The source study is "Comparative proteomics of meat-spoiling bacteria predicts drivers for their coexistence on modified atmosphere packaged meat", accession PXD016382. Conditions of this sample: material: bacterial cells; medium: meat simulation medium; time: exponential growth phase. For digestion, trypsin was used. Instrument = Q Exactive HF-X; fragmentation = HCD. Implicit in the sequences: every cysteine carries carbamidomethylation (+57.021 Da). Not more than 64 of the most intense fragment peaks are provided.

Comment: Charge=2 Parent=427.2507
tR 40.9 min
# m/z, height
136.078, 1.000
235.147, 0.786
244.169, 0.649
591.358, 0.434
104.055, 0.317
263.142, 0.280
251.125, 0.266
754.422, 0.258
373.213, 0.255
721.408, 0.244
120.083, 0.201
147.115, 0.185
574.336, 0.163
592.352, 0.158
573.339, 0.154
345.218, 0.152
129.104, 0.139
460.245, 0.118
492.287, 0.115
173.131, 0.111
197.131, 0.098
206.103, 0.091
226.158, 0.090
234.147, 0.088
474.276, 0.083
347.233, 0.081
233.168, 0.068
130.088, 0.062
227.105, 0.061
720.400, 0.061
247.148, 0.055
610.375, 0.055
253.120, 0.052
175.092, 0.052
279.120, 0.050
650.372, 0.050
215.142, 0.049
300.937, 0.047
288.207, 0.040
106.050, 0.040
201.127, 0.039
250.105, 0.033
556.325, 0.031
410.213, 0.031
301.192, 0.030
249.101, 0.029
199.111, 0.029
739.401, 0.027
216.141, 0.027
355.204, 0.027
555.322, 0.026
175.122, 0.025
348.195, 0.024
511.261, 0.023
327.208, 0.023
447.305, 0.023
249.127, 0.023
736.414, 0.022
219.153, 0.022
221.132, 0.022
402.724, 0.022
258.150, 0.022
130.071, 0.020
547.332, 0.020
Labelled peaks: 120.083 (Imm-F), 129.104 (y(1)-18), 130.088 (y(1)-17), 136.078 (Imm-Y), 147.115 (y(1)), 199.111 (internal TP), 219.153 (internal VF-28), 221.132 (internal FT-28), 226.158 (y(2)-18), 235.147 (a(2)), 244.169 (y(2)), 247.148 (internal VF), 249.127 (internal FT), 263.142 (b(2)), 327.208 (y(3)-18), 345.218 (y(3)), 348.195 (internal VFT), 410.213 (internal YVF), 474.276 (y(4)-18), 492.287 (y(4)), 511.261 (internal YVFT), 574.336 (y(5)-17), 591.358 (y(5)), 736.414 (y(6)-18), 754.422 (y(6))
Candidate sequences:
#1 VYVFTPK: 99%
Error: +14.4 ppm | Backbone bonds with an ion: 6 of 6 | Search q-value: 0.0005 | Order not shown by the fragments: none